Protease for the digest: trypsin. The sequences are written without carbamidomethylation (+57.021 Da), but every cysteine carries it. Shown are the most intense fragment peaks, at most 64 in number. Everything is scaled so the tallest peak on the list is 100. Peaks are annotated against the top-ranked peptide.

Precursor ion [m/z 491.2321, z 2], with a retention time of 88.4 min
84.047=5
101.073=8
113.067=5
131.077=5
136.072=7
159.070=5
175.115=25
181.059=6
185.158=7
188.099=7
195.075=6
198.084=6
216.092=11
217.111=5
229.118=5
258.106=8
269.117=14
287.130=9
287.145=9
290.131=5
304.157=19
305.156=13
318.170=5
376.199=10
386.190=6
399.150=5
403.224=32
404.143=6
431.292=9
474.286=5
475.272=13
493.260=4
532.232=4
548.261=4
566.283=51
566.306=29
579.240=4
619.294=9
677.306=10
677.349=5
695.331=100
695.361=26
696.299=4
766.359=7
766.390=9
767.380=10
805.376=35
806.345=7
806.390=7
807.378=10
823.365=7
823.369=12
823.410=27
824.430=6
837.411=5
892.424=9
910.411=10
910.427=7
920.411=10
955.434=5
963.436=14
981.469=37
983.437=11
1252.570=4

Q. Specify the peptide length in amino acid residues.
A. 8 residues.

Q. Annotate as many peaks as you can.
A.
175.115  y1 +R
304.157  y2 +E
403.224  y3 +V
566.283  y4 +Y
695.331  y5 +E
823.410  y6 +Q
910.427  y7 +S
287.130  b3 +ASQ
579.240  b5 +EY
677.306  y5-H2O
805.376  y6-H2O
806.345  y6-NH3
892.424  y7-H2O
269.117  b3-H2O
399.150  b4-NH3
136.072  imm Y

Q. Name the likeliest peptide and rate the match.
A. ASQEYVER [0.99]

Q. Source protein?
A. Outer inflammatory protein OipA (BB451_04335, A0AB73QEG7, Helicobacter pylori), residues 168 to 175; it is shared, with other genes numbering 10.